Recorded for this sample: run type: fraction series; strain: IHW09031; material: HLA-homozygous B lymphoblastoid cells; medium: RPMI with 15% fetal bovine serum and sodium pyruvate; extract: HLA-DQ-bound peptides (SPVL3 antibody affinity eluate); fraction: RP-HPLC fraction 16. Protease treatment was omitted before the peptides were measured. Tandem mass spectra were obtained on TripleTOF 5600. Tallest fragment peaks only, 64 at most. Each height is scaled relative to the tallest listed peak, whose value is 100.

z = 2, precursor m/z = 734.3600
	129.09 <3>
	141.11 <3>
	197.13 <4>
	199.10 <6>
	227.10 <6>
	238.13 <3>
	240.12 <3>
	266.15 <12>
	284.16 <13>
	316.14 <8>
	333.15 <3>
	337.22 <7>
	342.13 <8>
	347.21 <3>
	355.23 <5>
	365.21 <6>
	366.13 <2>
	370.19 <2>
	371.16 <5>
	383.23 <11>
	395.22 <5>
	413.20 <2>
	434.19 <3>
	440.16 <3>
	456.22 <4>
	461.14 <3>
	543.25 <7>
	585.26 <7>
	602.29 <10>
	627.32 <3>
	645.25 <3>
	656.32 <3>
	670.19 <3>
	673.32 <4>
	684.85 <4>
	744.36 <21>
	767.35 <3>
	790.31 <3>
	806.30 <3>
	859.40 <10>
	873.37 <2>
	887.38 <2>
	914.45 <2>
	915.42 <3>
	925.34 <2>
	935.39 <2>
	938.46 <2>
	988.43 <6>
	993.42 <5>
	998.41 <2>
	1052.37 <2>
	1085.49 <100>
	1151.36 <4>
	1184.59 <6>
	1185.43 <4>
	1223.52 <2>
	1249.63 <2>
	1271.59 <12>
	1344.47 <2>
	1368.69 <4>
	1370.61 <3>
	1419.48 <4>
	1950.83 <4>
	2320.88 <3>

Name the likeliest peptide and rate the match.
1) VPSVPEDAAPASRDG | confident, 99%

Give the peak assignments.
434.19  y4
602.29  y6
673.32  y7
744.36  y8
859.40  y9
988.43  y10
1085.49  y11
543.25  y11^2+
1184.59  y12
1271.59  y13
1368.69  y14
684.85  y14^2+
197.13  b2
284.16  b3
383.23  b4
585.26  y6-17
656.32  y7-17
266.15  b3-18
365.21  b4-18
342.13  internal-PED

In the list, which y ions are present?
y4, y6, y7, y8, y9, y10, y11, y12, y13 and y14.

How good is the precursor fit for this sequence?
The calculated m/z is 734.3573, so the error is +3.6 ppm.

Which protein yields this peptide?
Solute carrier family 12 member 2 (SLC12A2, P55011), residues 39 to 53.